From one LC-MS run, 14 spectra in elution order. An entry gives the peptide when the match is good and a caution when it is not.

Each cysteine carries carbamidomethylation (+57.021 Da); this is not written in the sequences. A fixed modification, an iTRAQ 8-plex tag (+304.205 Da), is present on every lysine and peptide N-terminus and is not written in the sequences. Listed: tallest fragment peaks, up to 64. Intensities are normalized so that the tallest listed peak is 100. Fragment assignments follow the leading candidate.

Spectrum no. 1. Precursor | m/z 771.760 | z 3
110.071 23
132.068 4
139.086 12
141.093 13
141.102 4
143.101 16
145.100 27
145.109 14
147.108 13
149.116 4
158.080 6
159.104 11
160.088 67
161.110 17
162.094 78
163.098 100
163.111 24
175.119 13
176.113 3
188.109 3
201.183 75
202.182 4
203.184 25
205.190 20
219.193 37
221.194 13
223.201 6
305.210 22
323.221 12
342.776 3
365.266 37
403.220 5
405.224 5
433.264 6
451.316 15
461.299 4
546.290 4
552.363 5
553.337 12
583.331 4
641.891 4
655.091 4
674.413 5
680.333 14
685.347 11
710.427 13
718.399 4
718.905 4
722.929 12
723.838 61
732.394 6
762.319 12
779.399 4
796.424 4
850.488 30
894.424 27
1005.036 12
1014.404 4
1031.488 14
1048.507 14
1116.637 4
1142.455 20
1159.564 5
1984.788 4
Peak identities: 451.316 -> y1 | 552.363 -> y2 | 850.488 -> y5 | 710.427 -> y7++ | 583.331 -> y10+++ | 680.333 -> b3 | 779.399 -> b4 | 894.424 -> b5 | 1031.488 -> b6 | 732.394 -> b7++ | 110.071 -> imm H | 305.210 -> cleaved tag
Call: TCNVDHKPSNTK
Certainty: 0.90
Competing matches: nothing close

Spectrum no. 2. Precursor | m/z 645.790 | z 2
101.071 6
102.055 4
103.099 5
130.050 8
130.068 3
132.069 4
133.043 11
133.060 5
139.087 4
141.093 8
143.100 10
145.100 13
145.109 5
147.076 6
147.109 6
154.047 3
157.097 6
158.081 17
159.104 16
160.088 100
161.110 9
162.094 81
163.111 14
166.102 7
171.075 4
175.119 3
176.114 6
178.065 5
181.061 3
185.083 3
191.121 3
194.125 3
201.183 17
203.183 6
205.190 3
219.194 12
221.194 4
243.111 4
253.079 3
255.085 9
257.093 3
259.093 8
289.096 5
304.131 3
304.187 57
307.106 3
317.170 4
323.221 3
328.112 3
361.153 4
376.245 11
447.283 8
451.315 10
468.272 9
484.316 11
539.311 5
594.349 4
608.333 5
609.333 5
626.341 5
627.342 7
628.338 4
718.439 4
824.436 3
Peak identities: 147.076 -> y1 | 307.106 -> y2 | 376.245 -> b1 | 447.283 -> b2 | 594.349 -> b3 | 824.436 -> b5 | 130.050 -> y1-NH3 | 289.096 -> y2-H2O | 101.071 -> imm Q | 102.055 -> imm E | 133.043 -> imm C(cam)
Call: AAFTECCQ
Certainty: 0.65
Competing matches: something unlisted (0.35)

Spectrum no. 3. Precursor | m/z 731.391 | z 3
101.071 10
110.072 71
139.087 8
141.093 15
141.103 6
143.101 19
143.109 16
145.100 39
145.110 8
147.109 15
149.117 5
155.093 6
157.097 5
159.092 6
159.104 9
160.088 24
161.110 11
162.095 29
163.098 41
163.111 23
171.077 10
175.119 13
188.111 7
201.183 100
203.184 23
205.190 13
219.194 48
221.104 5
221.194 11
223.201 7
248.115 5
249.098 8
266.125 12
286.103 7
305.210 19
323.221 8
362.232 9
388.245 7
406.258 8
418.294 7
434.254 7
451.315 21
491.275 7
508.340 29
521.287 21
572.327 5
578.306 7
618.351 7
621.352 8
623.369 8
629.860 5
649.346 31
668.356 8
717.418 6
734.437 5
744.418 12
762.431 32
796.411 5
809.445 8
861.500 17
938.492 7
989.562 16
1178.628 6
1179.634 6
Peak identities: 451.315 -> y1 | 508.340 -> y2 | 623.369 -> y3 | 809.445 -> y4 | 938.492 -> y5 | 406.258 -> b1 | 521.287 -> b2 | 578.306 -> b3 | 649.346 -> b4 | 762.431 -> b5 | 861.500 -> b6 | 989.562 -> b7 | 744.418 -> b5-H2O | 621.352 -> a4 | 734.437 -> a5 | 101.071 -> imm Q | 110.072 -> imm H | 159.092 -> imm W
Call: TDGALVQHQEWDGK
Certainty: 0.99
Competing matches: nothing close

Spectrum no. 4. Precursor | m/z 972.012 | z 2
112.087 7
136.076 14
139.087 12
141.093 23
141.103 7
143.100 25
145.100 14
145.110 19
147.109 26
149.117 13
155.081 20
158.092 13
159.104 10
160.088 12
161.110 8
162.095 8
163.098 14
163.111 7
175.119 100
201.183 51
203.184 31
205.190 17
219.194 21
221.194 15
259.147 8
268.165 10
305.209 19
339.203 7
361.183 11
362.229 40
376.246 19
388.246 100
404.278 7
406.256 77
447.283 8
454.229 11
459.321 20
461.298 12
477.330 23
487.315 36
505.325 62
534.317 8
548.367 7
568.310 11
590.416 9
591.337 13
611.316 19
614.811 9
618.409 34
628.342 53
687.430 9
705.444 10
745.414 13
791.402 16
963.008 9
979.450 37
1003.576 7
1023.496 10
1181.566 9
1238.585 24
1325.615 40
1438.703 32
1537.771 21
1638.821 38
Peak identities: 175.119 -> y1 | 361.183 -> y3 | 628.342 -> y6 | 791.402 -> y7 | 1023.496 -> y9 | 1181.566 -> y11 | 1238.585 -> y12 | 1325.615 -> y13 | 1438.703 -> y14 | 1537.771 -> y15 | 406.256 -> b1 | 505.325 -> b2 | 618.409 -> b3 | 705.444 -> b4 | 158.092 -> y1-NH3 | 611.316 -> y6-NH3 | 487.315 -> b2-H2O | 687.430 -> b4-H2O | 1003.576 -> b8-H2O | 477.330 -> a2 | 590.416 -> a3 | 963.008 -> p-H2O++ | 155.081 -> int PG | 268.165 -> int PGI | 339.203 -> int PGIA | 454.229 -> int PGIAD | 112.087 -> imm R-NH3 | 136.076 -> imm Y
Call: TVLSGGTTMYPGIADR
Certainty: 0.99
Competing matches: nothing close

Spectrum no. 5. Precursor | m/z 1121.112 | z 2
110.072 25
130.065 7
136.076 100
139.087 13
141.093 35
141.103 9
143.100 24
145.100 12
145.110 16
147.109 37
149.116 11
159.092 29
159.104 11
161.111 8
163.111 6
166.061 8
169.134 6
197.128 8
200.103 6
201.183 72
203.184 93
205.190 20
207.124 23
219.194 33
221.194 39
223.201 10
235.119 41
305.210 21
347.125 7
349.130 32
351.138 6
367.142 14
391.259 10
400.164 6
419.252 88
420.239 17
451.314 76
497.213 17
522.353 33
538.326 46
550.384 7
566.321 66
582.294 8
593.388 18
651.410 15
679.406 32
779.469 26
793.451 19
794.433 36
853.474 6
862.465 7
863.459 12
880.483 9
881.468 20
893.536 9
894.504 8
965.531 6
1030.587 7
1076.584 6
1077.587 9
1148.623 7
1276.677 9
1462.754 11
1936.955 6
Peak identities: 451.314 -> y1 | 522.353 -> y2 | 593.388 -> y3 | 779.469 -> y4 | 894.504 -> y5 | 965.531 -> y6 | 419.252 -> b1 | 566.321 -> b2 | 679.406 -> b3 | 794.433 -> b4 | 881.468 -> b5 | 1077.587 -> b7 | 1148.623 -> b8 | 1276.677 -> b9 | 1462.754 -> b11 | 863.459 -> b5-H2O | 391.259 -> a1 | 538.326 -> a2 | 651.410 -> a3 | 853.474 -> a5 | 159.092 -> imm W | 305.210 -> cleaved tag
Call: NFIN(+0.98)SPVAQADWAAK
Certainty: 0.95
Competing matches: nothing close
Taxon: Homo sapiens

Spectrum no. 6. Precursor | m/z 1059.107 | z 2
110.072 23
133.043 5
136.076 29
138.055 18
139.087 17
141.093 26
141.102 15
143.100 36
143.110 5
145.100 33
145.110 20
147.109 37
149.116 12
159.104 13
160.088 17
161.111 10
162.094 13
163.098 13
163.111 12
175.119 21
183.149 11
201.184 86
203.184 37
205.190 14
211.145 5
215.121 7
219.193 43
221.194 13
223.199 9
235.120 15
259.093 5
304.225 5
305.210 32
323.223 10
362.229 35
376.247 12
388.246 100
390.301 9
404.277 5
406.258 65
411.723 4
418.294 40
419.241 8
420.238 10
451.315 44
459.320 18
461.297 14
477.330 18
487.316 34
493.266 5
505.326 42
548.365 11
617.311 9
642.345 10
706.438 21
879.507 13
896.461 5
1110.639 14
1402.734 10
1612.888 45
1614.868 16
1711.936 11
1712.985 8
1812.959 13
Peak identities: 175.119 -> y1 | 706.438 -> y6 | 1110.639 -> y10 | 1402.734 -> y12 | 1612.888 -> y14 | 1711.936 -> y15 | 406.258 -> b1 | 505.326 -> b2 | 487.316 -> b2-H2O | 477.330 -> a2 | 419.241 -> int ALPH | 110.072 -> imm H | 136.076 -> imm Y | 305.210 -> cleaved tag
Call: TVPIYEGYALPHAILR
Certainty: 0.75
Competing matches: something unlisted (0.25)

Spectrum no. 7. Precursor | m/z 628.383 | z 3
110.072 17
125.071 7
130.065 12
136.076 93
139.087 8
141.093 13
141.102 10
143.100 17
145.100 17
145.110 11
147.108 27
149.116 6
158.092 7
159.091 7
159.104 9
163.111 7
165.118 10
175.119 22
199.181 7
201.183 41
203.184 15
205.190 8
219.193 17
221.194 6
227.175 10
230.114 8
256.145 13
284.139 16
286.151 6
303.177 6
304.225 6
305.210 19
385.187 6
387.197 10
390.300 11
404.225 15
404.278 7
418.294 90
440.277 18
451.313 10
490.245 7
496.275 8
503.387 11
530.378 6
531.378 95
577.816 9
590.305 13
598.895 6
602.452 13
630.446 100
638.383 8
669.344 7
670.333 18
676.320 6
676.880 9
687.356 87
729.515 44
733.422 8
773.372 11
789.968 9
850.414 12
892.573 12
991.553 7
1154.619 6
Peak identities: 175.119 -> y1 | 303.177 -> y2 | 676.880 -> y9++ | 733.422 -> y10++ | 418.294 -> b1 | 531.378 -> b2 | 158.092 -> y1-NH3 | 286.151 -> y2-NH3 | 390.300 -> a1 | 503.387 -> a2 | 159.091 -> imm W | 305.210 -> cleaved tag
Call: ILGSKLSSWQR
Certainty: 0.15
Competing matches: LIVVELLLGEIPDR (0.15); something unlisted (0.70)
The fragments do not clearly separate these candidates.

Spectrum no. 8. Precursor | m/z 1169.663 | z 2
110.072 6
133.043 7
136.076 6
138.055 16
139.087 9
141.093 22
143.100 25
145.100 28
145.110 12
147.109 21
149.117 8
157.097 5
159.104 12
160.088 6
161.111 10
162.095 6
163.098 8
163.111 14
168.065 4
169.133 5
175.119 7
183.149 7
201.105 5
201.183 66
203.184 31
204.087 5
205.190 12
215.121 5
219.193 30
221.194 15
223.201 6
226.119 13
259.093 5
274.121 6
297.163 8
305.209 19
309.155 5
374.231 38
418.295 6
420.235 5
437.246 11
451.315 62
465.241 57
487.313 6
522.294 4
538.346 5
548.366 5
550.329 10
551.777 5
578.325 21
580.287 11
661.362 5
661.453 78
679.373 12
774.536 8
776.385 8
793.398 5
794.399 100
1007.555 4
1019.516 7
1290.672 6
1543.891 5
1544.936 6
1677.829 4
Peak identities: 451.315 -> y1 | 661.453 -> y3 | 774.536 -> y4 | 465.241 -> b1 | 578.325 -> b2 | 679.373 -> b3 | 794.399 -> b4 | 1019.516 -> b6 | 1290.672 -> b9 | 661.362 -> b3-H2O | 776.385 -> b4-H2O | 437.246 -> a1 | 550.329 -> a2 | 226.119 -> int PQ | 274.121 -> int LC | 133.043 -> imm C(cam)
Call: CITDPQTGLCLLPLK picked at isotope +1
Certainty: 0.99
Competing matches: nothing close
Taxon: Homo sapiens

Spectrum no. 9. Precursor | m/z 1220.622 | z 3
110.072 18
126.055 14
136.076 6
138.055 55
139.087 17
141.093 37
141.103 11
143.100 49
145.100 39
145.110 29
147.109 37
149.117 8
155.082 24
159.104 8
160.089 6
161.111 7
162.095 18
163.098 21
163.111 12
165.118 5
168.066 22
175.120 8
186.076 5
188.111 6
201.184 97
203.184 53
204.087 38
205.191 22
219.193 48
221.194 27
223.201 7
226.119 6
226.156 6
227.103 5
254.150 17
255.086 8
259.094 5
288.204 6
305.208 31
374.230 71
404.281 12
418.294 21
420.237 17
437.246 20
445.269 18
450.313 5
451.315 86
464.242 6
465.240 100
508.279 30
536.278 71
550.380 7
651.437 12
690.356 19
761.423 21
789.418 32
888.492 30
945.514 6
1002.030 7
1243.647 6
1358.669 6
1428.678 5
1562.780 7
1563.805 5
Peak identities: 451.315 -> y1 | 550.380 -> y2 | 651.437 -> y3 | 1243.647 -> y8 | 1358.669 -> y9 | 1002.030 -> y14++ | 465.240 -> b1 | 536.278 -> b2 | 690.356 -> b4 | 789.418 -> b5 | 888.492 -> b6 | 945.514 -> b7 | 437.246 -> a1 | 508.279 -> a2 | 761.423 -> a5 | 226.119 -> int APG | 254.150 -> int PGV
Call: CAPGVVGPAEADIDFDIIRN(+0.98)DNDTFTVK picked at isotope +1
Certainty: 0.80
Competing matches: CAPGVVGPAEADIDFDIIRNDN(+0.98)DTFTVK picked at isotope +1 (0.05); something unlisted (0.15)
Taxon: Homo sapiens

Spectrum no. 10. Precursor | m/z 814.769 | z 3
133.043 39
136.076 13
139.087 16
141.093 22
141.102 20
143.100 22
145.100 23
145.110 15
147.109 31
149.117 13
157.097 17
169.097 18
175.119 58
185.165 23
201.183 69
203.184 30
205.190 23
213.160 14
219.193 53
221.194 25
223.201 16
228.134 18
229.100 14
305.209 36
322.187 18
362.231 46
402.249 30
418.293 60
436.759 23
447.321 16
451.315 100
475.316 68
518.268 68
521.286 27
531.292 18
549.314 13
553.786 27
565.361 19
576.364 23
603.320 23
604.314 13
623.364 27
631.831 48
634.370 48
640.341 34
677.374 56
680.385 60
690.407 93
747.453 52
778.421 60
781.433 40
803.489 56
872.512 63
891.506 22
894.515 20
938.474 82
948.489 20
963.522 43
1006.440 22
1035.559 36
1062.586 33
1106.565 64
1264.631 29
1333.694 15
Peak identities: 175.119 -> y1 | 322.187 -> y2 | 549.314 -> y4 | 677.374 -> y6 | 778.421 -> y7 | 891.506 -> y8 | 1035.559 -> y10 | 604.314 -> y12++ | 1264.631 -> y13 | 362.231 -> b1 | 475.316 -> b2 | 576.364 -> b3 | 690.407 -> b4 | 803.489 -> b5 | 963.522 -> b6 | 1062.586 -> b7 | 603.320 -> y5-NH3 | 447.321 -> a2 | 228.134 -> int IGG | 133.043 -> imm C(cam)
Call: GITNLCVIGGDGSLTGANIFR picked at isotope +3
Certainty: 0.75
Competing matches: GITNLCVIGGDGSLTGANLFR picked at isotope +3 (0.25)
I/L variants: identical fragment masses.

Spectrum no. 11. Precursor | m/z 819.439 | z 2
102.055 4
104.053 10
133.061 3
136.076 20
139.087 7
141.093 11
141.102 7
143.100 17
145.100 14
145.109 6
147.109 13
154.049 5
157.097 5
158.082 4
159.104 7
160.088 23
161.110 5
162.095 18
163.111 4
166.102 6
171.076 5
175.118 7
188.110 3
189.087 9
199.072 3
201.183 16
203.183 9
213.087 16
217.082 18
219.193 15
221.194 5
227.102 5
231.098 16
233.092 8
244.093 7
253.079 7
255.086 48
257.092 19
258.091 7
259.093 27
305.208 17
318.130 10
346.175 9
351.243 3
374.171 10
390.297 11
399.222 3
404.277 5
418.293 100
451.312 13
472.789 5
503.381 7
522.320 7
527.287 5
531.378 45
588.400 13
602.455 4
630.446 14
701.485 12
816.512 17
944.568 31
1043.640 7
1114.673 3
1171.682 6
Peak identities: 418.293 -> b1 | 531.378 -> b2 | 588.400 -> b3 | 701.485 -> b4 | 816.512 -> b5 | 944.568 -> b6 | 1043.640 -> b7 | 1114.673 -> b8 | 1171.682 -> b9 | 102.055 -> y1-H2O | 231.098 -> y2-H2O | 318.130 -> y3-H2O | 390.297 -> a1 | 503.381 -> a2 | 399.222 -> int IGLD | 104.053 -> imm M
Call: IIGLDQVAGMSET
Certainty: 0.99
Competing matches: nothing close
Taxon: Homo sapiens

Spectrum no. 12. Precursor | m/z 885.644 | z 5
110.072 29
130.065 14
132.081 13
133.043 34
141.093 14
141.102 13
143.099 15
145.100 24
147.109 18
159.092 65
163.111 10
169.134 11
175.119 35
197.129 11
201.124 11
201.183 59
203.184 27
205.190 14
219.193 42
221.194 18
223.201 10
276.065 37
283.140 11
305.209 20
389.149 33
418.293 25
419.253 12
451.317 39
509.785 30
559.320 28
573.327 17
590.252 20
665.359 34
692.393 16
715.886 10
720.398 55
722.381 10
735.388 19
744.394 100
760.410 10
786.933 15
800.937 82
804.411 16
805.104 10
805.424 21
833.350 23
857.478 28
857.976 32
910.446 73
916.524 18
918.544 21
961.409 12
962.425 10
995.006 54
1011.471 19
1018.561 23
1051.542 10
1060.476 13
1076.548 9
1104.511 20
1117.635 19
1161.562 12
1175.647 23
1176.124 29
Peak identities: 175.119 -> y1 | 590.252 -> y5 | 833.350 -> y7 | 961.409 -> y8 | 1060.476 -> y9 | 804.411 -> y11++ | 910.446 -> y13++ | 1011.471 -> y15++ | 1104.511 -> y16++ | 418.293 -> b1 | 1018.561 -> b6 | 509.785 -> b6++ | 1117.635 -> b7 | 559.320 -> b7++ | 665.359 -> b9++ | 715.886 -> b10++ | 744.394 -> b11++ | 800.937 -> b12++ | 857.478 -> b13++ | 995.006 -> b15++ | 1051.542 -> b16++ | 735.388 -> b11-H2O++ | 169.134 -> int VP-CO | 197.129 -> int VP | 276.065 -> int CD | 389.149 -> int LCD | 760.410 -> int DPDK | 133.043 -> imm C(cam) | 159.092 -> imm W | 857.976 -> b13++ isotope
Call: IMRPTDVPDTGLLCDLLWSDPDKDVQGWGENDR picked at isotope +2
Certainty: 0.99
Competing matches: nothing close
Taxon: Homo sapiens

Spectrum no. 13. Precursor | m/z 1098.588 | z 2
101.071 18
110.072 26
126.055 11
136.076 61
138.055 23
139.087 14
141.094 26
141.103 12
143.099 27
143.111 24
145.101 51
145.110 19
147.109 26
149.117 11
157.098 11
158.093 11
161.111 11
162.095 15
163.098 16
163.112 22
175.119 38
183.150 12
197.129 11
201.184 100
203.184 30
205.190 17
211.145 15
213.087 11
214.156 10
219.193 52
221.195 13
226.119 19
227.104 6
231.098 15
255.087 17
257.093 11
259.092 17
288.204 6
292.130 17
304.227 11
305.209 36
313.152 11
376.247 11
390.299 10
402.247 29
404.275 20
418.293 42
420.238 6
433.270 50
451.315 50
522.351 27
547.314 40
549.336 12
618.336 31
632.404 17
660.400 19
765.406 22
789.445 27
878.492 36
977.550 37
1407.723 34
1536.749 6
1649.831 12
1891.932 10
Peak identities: 175.119 -> y1 | 288.204 -> y2 | 402.247 -> y3 | 1407.723 -> y11 | 1536.749 -> y12 | 1649.831 -> y13 | 433.270 -> b1 | 547.314 -> b2 | 660.400 -> b3 | 789.445 -> b4 | 158.093 -> y1-NH3 | 1891.932 -> b13-NH3 | 632.404 -> a3 | 101.071 -> imm Q | 136.076 -> imm Y
Call: QNLEPLFEQ(+0.98)YINNLR
Certainty: 0.50
Competing matches: QNLEPLFEQYIN(+0.98)NLR (0.40)
The site of the modification is ambiguous.

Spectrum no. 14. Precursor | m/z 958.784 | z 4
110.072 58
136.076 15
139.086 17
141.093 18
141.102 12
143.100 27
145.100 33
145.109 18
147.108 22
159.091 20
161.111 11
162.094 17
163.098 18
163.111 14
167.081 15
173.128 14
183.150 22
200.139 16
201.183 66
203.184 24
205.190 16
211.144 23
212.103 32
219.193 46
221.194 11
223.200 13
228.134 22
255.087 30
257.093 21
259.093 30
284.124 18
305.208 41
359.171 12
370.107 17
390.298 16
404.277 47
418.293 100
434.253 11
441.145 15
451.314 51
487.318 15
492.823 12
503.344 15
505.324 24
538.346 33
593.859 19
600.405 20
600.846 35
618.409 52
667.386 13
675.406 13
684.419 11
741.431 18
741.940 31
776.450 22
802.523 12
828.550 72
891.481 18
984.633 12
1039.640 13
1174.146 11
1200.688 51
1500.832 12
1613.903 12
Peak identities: 451.314 -> y1 | 538.346 -> y2 | 675.406 -> y3 | 776.450 -> y4 | 891.481 -> y5 | 1200.688 -> y8 | 600.846 -> y8++ | 418.293 -> b1 | 505.324 -> b2 | 618.409 -> b3 | 828.550 -> b5 | 1039.640 -> b7 | 487.318 -> b2-H2O | 600.405 -> b3-H2O | 390.298 -> a1 | 359.171 -> int PNF | 110.072 -> imm H
Call: ISLPLPNFSSLNLRETN(+0.98)LDSLPLVDTHSK picked at isotope +2
Certainty: 0.35
Competing matches: ISLPLPNFSSLN(+0.98)LRETNLDSLPLVDTHSK picked at isotope +2 (0.30); ISLPLPNFSSLNLRETNLDSLPLVDTHSK picked at isotope +3 (0.25)
Either deamidation, or the instrument picked a heavier isotope.
Taxon: Homo sapiens

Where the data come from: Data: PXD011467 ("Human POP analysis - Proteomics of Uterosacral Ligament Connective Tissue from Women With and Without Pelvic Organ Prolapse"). Species of origin: Homo sapiens. Tissue ground in liquid nitrogen, extracted in SDS/DTT/Tris buffer at 95 °C with sonication, tryptic digestion, iTRAQ labelling, LC-MS/MS on a Q Exactive. Sample details: material: uterosacral ligament connective tissue. Proteins were subjected to digestion with trypsin. Spectra were acquired on Q Exactive.